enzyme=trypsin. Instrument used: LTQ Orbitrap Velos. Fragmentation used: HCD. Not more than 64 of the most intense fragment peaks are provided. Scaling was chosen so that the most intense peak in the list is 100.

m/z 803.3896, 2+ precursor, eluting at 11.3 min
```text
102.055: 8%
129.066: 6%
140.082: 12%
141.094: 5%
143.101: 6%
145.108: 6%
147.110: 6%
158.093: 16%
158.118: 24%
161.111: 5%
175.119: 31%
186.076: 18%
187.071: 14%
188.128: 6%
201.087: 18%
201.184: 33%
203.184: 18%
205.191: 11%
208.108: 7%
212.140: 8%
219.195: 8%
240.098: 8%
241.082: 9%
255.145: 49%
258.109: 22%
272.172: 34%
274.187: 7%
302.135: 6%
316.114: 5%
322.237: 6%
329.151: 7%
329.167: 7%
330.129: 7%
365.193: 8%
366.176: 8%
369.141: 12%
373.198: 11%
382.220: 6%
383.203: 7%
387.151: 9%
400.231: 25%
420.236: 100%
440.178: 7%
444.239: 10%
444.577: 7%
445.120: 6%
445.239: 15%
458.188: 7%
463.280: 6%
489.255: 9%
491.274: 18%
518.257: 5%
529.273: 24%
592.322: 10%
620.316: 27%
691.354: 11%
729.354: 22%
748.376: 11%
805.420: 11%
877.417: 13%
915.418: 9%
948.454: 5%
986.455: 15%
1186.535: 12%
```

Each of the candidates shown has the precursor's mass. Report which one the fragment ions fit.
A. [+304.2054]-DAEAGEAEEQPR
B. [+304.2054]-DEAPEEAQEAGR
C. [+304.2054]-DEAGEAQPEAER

Answer A: [+304.2054]-DAEAGEAEEQPR. b and y ions matched to peaks: 15 for A, 5 for B and 8 for C.

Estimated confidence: secure, 99%
Fragment annotation:
175.119	y1
272.172	y2
400.231	y3
529.273	y4
729.354	y6
915.418	y8
986.455	y9
1186.535	y11
420.236	b1
491.274	b2
620.316	b3
691.354	b4
748.376	b5
877.417	b6
948.454	b7
158.093	y1-NH3
255.145	y2-NH3
382.220	y3-H2O
383.203	y3-NH3
463.280	a2
592.322	a3
129.066	AG internal
187.071	GE internal
201.087	AE internal
240.098	EQ-H2O internal
258.109	EQ internal
329.151	AEAG internal
330.129	EAE internal
369.141	EEQ-H2O internal
387.151	EEQ internal
458.188	AEEQ internal
102.055	imm E